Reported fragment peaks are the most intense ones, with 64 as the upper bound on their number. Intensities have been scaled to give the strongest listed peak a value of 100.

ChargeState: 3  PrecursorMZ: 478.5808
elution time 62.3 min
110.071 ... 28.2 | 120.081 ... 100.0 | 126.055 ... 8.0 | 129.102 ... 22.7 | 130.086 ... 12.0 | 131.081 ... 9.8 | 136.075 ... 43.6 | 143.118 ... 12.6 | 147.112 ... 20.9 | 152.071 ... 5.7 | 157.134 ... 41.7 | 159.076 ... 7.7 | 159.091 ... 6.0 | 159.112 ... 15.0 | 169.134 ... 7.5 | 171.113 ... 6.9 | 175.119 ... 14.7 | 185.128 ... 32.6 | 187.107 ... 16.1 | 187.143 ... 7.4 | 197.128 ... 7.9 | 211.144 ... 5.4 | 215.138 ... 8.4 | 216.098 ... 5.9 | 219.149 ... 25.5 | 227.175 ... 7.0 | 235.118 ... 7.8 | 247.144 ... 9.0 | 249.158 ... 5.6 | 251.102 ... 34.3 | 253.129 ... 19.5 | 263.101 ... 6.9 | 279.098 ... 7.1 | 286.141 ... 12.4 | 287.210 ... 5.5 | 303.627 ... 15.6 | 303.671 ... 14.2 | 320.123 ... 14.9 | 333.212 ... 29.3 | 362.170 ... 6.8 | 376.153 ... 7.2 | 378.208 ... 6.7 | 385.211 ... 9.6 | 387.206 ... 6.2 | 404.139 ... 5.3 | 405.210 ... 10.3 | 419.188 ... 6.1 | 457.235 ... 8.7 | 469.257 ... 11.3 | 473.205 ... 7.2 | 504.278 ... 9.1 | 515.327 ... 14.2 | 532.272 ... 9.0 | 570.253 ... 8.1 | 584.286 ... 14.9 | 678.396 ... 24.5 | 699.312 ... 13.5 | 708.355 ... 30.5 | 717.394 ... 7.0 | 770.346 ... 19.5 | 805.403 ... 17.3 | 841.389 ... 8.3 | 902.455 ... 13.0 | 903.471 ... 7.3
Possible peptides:
1. VFDGIPPPYDK[Carboxymethyl]K | 0.75
Assignments: 147.112 -> y1, 333.212 -> y2, 708.355 -> y5, 805.403 -> y6, 902.455 -> y7, 247.144 -> b2, 362.170 -> b3, 419.188 -> b4, 532.272 -> b5, 129.102 -> y1-18, 130.086 -> y1-17, 219.149 -> a2, 504.278 -> a5, 320.123 -> internal FDG, 570.253 -> internal PPPYD, 120.081 -> Imm-F, 136.075 -> Imm-Y

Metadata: The study covers Caenorhabditis elegans and Homo sapiens. The digestion used trypsin. How were the spectra acquired? On Q Exactive HF, using HCD.